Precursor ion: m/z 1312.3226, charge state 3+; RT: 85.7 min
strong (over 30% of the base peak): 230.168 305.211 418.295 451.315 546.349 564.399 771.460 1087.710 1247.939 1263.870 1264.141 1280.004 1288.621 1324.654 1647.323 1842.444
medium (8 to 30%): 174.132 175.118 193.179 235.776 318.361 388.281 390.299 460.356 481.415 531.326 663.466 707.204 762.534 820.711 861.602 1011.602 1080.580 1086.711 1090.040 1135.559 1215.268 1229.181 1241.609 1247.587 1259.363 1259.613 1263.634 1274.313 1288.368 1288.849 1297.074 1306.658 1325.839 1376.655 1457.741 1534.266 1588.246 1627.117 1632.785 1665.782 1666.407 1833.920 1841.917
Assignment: [TMTpro]-IQPQPPDEDGDHS[Phospho]DK[TMTpro]EDEQPQVVVLK[TMTpro], 0.99
Explained intensity: 33%
Bond coverage: 11 of 25
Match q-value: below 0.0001
From protein: Uncharacterized protein KIAA1143 (KIAA1143, Q96AT1)
Protein positions: 38-63
Order not fixed by the main ion series: P3-Q4, P5-D7, E8-D9, G10-Q19, P20-Q21
Assignments:
305.21	whole tag
390.30	a1
418.30	b1
451.32	y1
546.35	b2
564.40	y2
663.47	y3
762.53	y4
771.46	b4
861.60	y5
1080.58	b7
1086.71	y7
1087.71	y7 13C
1247.59	b17-H3PO4^2
1306.66	precursor-NH3^3
1324.65	b9

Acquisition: Organisms in this study: Homo sapiens and Bos taurus. Tryptic digests labelled with TMTpro, quenched/treated with Tris, hydroxylamine or methylamine (or methanol, ammonium hydroxide for protein mix, 3 h); channels pooled and phosphopeptides enriched with magnetic Zr IMAC beads; LC-MS/MS on Orbitrap Ascend. The sample: strain: Expi293; material: cell line tryptic peptides; treatment: pooled quench conditions; extract: phosphopeptide enriched (Zr IMAC); pooled channels: Tris, hydroxylamine, methylamine quench. The sample was digested using trypsin. The fragmentation method was HCD, and the measurements were made on Orbitrap Ascend.